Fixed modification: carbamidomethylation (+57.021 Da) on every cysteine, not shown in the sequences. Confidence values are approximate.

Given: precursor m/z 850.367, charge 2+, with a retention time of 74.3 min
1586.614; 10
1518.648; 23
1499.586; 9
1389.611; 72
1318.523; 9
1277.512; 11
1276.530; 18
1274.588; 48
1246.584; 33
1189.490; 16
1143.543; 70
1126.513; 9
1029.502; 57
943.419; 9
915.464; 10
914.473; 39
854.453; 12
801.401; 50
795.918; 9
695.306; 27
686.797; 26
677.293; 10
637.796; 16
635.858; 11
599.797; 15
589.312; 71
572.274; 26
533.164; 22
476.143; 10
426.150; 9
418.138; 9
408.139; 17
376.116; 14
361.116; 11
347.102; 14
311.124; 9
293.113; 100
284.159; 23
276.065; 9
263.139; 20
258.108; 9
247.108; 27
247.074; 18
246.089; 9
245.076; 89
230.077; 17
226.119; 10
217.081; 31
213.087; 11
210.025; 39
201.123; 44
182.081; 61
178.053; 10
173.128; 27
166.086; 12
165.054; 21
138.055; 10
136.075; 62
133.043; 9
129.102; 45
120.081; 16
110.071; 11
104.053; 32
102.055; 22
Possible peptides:
- ISTMRPDIDNMDEY (99%)
Chemical formula: C70H110N18O27S2; Intensity explained: 70%; Bond coverage: 8 of 13; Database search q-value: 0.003; Protein: Splicing factor 3B subunit 1 (SF3B1, O75533); Protein positions: 610-623; Measured neutral mass: 1698.719 Da; Termini: one end was not made by the enzyme
Assigned peaks: Imm-E = 102.055; Imm-M = 104.053; Imm-Y = 136.075; a2 = 173.128; y1 = 182.081; b2 = 201.123; PD internal = 213.087; DE-CO internal = 217.081; DN internal = 230.077; DE internal = 245.076; NM internal = 246.089; MD internal = 247.074; b3-H2O = 284.159; y2-H2O = 293.113; y2 = 311.124; DNM internal = 361.116; MDE internal = 376.116; y3-H2O = 408.139; y3 = 426.150; DNMD internal = 476.143; b10(2+) = 572.274; b5 = 589.312; b11(2+) = 637.796; b12-NH3(2+) = 686.797; b12(2+) = 695.306; b8 = 914.473; b9 = 1029.502; b10-NH3 = 1126.513; b10 = 1143.543; a11 = 1246.584; b11 = 1274.588; b12 = 1389.611; b13 = 1518.648

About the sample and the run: The biological source of the sample is Homo sapiens. Conditions of this sample: material: prefrontal cortex, sarkosyl-insoluble filament extract; clinical group: FTLD-TDP type C; extract: sarkosyl-insoluble, chymotrypsin digest; fraction: 1. Protease for the digest: chymotrypsin. Tandem mass spectra were obtained on Q Exactive Plus by means of HCD fragmentation.